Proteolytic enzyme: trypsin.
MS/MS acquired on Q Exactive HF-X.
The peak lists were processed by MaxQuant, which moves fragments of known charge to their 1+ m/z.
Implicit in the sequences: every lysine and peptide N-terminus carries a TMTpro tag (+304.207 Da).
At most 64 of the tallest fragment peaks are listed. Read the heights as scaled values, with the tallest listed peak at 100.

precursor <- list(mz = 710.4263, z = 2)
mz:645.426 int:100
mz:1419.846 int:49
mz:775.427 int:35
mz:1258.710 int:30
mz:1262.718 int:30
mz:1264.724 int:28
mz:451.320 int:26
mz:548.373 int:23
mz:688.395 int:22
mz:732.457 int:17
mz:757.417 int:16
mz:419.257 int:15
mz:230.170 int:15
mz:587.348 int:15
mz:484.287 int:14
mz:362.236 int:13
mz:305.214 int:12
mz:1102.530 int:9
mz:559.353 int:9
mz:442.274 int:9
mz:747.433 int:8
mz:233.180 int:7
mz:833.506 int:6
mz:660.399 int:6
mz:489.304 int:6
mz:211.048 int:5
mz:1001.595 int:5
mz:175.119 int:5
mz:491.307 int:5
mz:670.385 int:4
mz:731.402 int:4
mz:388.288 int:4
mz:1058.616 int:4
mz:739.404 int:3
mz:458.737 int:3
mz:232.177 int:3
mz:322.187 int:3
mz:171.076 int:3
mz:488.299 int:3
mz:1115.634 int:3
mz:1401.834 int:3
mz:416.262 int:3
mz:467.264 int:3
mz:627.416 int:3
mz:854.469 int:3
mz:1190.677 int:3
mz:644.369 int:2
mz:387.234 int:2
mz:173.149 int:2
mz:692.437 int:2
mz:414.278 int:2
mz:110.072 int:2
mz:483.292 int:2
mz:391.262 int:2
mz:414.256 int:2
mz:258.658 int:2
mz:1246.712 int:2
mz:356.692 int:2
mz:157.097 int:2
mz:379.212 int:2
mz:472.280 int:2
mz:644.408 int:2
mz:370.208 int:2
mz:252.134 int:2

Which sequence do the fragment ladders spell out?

Precursor: m/z 710.4263; charge: 2+; neutral mass: 1418.838 Da.

y ions, from the C-terminus, starting at water plus a proton (19.018):
y1 451.320: +432.302 = K(+304.21)
y2 548.373: +97.053 = P
y3 645.426: +97.053 = P
y4 732.457: +87.031 = S
y5 833.506: +101.049 = T
y7 1001.595: +168.089 = a gap that may be A + P (this step gives no order)
y8 1058.616: +57.021 = G
Gap between the last y ion and the whole peptide (MH+): 361.23 = G with the terminal +304.21

In the b series, reading runs from the N-terminus and begins at a proton (1.007):
b1 362.236: +361.229 = G with the terminal +304.21
b2 419.257: +57.021 = G
b4 587.348: +168.091 = a gap that may be A + P (this step gives no order)
b5 688.395: +101.047 = T
b6 775.427: +87.032 = S
Subtracting water and the last b ion from MH+: 626.41 = residues left unassigned

So far the sequence reads GG<gap 168.091>TSPPK, with masses in place of the unread parts.

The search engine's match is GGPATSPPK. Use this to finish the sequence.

PA weighs 168.090, for the gap of 168.091.
Peptide mass: 1418.838 Da (calculated).

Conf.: 99%
Annotation:
305.214: intact tag
362.236: b1
391.262: a2
419.257: b2
451.320: y1
548.373: y2
559.353: a4
587.348: b4
627.416: y3-18
645.426: y3
660.399: a5
670.385: b5-18
688.395: b5
732.457: y4
747.433: a6
757.417: b6-18
775.427: b6
833.506: y5
854.469: b7-18
1001.595: y7
1058.616: y8
1419.846: parent